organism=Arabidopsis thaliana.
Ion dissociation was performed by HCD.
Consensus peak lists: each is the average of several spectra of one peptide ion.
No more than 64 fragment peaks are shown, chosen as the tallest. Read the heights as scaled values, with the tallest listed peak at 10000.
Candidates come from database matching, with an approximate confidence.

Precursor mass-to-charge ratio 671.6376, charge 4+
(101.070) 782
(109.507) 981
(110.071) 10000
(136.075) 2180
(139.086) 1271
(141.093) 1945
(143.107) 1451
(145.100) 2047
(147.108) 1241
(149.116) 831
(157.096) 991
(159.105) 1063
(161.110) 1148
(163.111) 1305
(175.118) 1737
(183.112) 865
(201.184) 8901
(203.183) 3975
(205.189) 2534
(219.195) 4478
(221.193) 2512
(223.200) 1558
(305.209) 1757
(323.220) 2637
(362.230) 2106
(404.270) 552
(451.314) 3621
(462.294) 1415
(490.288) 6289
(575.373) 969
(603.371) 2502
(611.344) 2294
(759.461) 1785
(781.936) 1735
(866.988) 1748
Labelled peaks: [(101.070, "Imm-Q"), (110.071, "Imm-H"), (157.096, "VG internal"), (305.209, "intact tag"), (362.230, "b1"), (451.314, "y1"), (462.294, "a2"), (490.288, "b2"), (575.373, "a3"), (603.371, "b3"), (611.344, "y2"), (759.461, "b5"), (781.936, "b12++"), (866.988, "b14++")]
ID: [+304.2054]-GQIVGIHQRPGDLGLNIC[+57.0215]K[+304.2054]
Probability: 90%
Elemental formula: C103[13C]14H199N35[15N]2O32S; Intensity explained: 46%; Bond coverage: 8 of 18; Protein match: Putative elongation factor TypA-like SVR3, chloroplastic (SVR3, F4K410); Residues the ladder does not order: V4-G5, I6-D12, L13-G14, L15-I17